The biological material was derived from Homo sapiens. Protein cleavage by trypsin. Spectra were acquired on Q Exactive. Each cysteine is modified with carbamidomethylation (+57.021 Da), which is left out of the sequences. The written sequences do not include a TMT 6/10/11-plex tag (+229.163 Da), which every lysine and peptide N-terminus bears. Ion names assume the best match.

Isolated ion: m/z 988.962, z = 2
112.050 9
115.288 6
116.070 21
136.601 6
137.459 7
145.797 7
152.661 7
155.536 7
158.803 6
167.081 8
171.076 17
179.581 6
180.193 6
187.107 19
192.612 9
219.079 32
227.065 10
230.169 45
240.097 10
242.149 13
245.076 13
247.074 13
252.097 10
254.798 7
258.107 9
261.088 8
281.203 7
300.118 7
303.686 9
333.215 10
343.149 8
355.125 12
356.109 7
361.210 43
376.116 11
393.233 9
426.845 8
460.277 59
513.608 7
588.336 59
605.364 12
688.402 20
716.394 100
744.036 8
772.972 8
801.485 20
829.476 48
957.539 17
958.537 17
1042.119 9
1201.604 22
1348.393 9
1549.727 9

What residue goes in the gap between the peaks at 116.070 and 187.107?
The residue matching the gap of 71.037 is alanine (A), residue mass 71.037.

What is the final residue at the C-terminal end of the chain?
That is proline (P).

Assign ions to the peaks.
y1 +P (116.070) | y2 +A (187.107) | b1 +M (361.210) | b2 +V (460.277) | b3 +Q (588.336) | b4 +Q (716.394) | b5 +L (829.476) | b6 +Q (957.539) | b8 +ED (1201.604) | a1 (333.215) | a4 (688.402) | a5 (801.485) | internal DM-CO (219.079) | internal ED-H2O (227.065) | internal QE-H2O (240.097) | internal QL (242.149) | internal ED (245.076) | internal DM (247.074) | internal QE (258.107) | internal ME (261.088) | internal DME (376.116) | cleaved tag (230.169) | b6 13C (958.537)

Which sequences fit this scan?
MVQQLQEDVDMEDAP (confidence 99%)

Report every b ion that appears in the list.
b1, b2, b3, b4, b5, b6 and b8.

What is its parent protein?
Probable ribosome biogenesis protein RLP24 (RSL24D1, Q9UHA3), residues 149 to 163.

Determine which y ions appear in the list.
y1 and y2.